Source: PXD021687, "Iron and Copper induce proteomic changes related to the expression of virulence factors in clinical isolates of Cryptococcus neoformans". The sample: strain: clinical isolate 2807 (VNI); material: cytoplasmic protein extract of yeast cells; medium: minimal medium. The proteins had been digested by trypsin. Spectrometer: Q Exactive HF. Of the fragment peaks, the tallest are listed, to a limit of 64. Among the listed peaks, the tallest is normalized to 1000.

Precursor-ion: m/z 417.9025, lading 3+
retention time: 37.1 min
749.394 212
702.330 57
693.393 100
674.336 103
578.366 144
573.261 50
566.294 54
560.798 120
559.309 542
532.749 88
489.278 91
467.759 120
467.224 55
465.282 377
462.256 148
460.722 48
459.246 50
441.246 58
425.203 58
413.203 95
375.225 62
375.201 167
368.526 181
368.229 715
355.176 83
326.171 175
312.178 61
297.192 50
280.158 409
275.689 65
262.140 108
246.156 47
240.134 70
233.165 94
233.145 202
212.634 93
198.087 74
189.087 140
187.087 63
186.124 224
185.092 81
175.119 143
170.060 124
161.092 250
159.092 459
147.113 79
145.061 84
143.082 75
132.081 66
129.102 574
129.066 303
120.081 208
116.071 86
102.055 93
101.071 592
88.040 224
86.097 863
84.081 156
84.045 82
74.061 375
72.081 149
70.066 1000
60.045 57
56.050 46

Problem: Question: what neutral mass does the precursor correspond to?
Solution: 1250.686 Da, obtained as 3 × (m/z − 1.00728).

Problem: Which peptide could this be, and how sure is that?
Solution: KPAAPIDPSIDK
Reliability: 99%

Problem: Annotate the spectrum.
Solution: S immonium = 60.045; P immonium = 70.066; y1²⁺ = 74.061; K-NH3 immonium = 84.081; L/I immonium = 86.097; D immonium = 88.040; y1-H2O = 129.102; internal AA = 143.082; y1 = 147.113; internal PS = 185.092; b5²⁺ = 233.145; internal PAA = 240.134; y2 = 262.140; y5²⁺ = 280.158; b3 = 297.192; internal PID = 326.171; b4 = 368.229; y3 = 375.225; internal IDPS = 413.203; y4 = 462.256; b5 = 465.282; y5 = 559.309; b6 = 578.366; y6 = 674.336; b7 = 693.393

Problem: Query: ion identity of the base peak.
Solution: Assignment for m/z 70.066: P immonium, i.e. the immonium ion of proline.